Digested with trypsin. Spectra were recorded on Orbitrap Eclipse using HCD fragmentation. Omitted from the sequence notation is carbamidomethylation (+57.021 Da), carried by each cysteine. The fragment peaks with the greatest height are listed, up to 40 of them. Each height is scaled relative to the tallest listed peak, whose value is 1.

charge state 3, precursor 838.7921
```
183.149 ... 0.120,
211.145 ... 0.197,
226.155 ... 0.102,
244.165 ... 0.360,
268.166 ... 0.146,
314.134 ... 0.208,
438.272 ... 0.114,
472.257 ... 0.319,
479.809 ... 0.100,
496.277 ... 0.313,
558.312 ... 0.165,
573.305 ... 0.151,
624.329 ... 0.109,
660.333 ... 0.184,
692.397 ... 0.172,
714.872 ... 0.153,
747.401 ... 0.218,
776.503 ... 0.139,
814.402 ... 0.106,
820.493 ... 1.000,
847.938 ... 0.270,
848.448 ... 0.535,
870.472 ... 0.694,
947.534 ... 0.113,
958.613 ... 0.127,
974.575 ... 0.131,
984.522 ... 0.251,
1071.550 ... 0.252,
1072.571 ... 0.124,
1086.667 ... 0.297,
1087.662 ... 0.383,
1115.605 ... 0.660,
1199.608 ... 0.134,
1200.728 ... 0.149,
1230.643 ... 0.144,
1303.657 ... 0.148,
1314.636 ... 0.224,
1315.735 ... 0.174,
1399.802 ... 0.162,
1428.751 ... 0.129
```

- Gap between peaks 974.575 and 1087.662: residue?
  Here the gap is 113.087, a match for leucine or isoleucine (L/I) with its residue mass of 113.084.

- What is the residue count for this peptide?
  The peptide has 24 residues.

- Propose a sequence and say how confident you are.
  KPPSTPLVPGLLDQSNPLSTPMPK
Confidence in the match: firm

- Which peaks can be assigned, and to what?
  244.165: y2 +PK; 472.257: y4 +PM; 573.305: y5 +T; 660.333: y6 +S; 870.472: y8 +PL; 984.522: y9 +N; 1071.550: y10 +S; 1199.608: y11 +Q; 1314.636: y12 +D; 847.938: y16(2+); 226.155: b2 +KP; 820.493: b8; 974.575: b10 +PG; 1087.662: b11 +L; 1200.728: b12 +L; 183.149: int. PL-28; 211.145: int. PL; 268.166: int. PGL; 496.277: int. PSTPL
Another precursor seems to contribute: GAPLVKPLPVNPTDPAVTGPDIFAK (3+), giving 438.272: b5; 747.401: y7; 776.503: b8; 848.448: y8; 1086.667: b11; 1115.605: y11; 1230.643: y12; 1399.802: b14